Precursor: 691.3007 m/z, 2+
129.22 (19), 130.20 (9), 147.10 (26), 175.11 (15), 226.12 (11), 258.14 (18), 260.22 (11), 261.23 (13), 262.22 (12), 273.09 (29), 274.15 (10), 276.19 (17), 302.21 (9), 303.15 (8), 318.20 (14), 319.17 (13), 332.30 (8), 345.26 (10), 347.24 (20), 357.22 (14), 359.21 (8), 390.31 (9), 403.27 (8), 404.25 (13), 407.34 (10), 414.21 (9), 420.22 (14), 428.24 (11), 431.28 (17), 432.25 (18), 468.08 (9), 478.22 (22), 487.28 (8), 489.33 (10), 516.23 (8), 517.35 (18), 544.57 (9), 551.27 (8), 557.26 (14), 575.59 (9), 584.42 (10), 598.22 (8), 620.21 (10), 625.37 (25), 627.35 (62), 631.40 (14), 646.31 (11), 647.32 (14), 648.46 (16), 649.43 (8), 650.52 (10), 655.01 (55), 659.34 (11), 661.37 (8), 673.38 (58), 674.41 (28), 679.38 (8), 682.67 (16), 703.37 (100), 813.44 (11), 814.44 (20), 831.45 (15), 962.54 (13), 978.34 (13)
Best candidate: TGNM[+15.9949]MQPQMAEK (80%); alternatively TGNMM[+15.9949]QPQMAEK (20%)
Same sequence; the site is what is uncertain.
Precursor neutral mass: 1380.587 Da
What each peak is, assuming the first: 703.37 (y(6)); 273.09 (b(3)); 147.10 (y(1)); 478.22 (y(4)); 814.44 (y(7)-17); 347.24 (y(3)); 258.14 (y(2)-18); 276.19 (y(2)); 831.45 (y(7)); 420.22 (b(4)); 962.54 (y(8)); 813.44 (y(7)-18); 551.27 (b(5)); 403.27 (b(4)-17); 679.38 (b(6)); 661.37 (b(6)-18)

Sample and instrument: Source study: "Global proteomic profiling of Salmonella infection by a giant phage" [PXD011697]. The sample is from Salmonella phage SPN3US. Recorded for this sample: material: cells; medium: M9CA medium with glucose. The digesting enzyme was trypsin. Spectrometer: Orbitrap Fusion Lumos. Fragments were measured at unit resolution, so match them within 0.5 m/z.